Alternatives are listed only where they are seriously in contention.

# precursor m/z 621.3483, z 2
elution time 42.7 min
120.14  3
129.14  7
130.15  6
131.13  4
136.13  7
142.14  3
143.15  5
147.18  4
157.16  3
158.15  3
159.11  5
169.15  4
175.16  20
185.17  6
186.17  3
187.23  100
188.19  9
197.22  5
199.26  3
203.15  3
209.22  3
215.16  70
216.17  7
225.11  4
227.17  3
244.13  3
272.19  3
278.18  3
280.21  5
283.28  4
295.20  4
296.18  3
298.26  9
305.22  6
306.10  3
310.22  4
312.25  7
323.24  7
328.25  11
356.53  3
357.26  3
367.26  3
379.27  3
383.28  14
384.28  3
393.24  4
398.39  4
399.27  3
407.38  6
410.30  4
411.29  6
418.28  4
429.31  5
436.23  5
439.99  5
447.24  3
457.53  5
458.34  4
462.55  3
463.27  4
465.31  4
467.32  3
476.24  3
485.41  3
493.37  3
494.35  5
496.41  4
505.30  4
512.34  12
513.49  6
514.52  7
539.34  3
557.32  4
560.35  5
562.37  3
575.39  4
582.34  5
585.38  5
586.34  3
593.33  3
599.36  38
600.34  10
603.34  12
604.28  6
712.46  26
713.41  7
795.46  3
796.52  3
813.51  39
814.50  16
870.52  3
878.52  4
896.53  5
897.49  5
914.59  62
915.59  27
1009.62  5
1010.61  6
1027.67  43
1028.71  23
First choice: TLLTTLSEAHR 99%
Modifications: none | Share of listed intensity explained: 67% | Cleavages seen: 9 of 10 | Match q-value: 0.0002 | Protein: Uncharacterized protein (Tb11.02.5660, Q384P0) | Species: Trypanosoma brucei | Neutral mass: 1240.682 Da | Stretches of unproven order: T1-L2
Labelled peaks: y_1-H2O+ (157.16); y_1-NH3+ (158.15); y_1+ (175.16); a_2+ (187.23); b_2-H2O+ (197.22); b_2+ (215.16); y_2-NH3+ (295.20); b_3-H2O+ (310.22); y_2+ (312.25); b_3+ (328.25); y_3+ (383.28); y_3+ iso1 (384.28); b_4-H2O+ (411.29); b_4+ (429.31); y_4-H2O+ (494.35); y_4+ (512.34); y_5-NH3+ (582.34); y_5+ (599.36); y_5+ iso1 (600.34); y_6+ (712.46); y_6+ iso1 (713.41); y_7-H2O+ (795.46); y_7+ (813.51); y_7+ iso1 (814.50); y_8-H2O+ (896.53); y_8-NH3+ (897.49); y_8+ (914.59); y_8+ iso1 (915.59); y_9-H2O+ (1009.62); y_9-NH3+ (1010.61); y_9+ (1027.67); y_9+ iso1 (1028.71)

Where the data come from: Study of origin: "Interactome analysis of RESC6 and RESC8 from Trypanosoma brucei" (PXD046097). This sample is of Trypanosoma brucei origin. Biotin labelling (100 µM, 20 min), mitochondrial isolation, streptavidin bead pulldown, SDS-aided on-bead precipitation and trypsin digestion; nano-LC on a 65 cm CSH C18 column, Orbitrap Fusion Lumos, DDA with HCD and ion trap MS2. Recorded for this sample: strain: procyclic form 29-13; material: mitochondrial extract; extract: streptavidin pulldown of biotinylated proteins; genotype: RESC8-TurboID, RESC14 RNAi. Peptides were generated by digestion with trypsin. Spectra from Orbitrap Fusion Lumos, fragmentation method HCD. Low-resolution MS/MS; allow 0.5 m/z on fragment masses.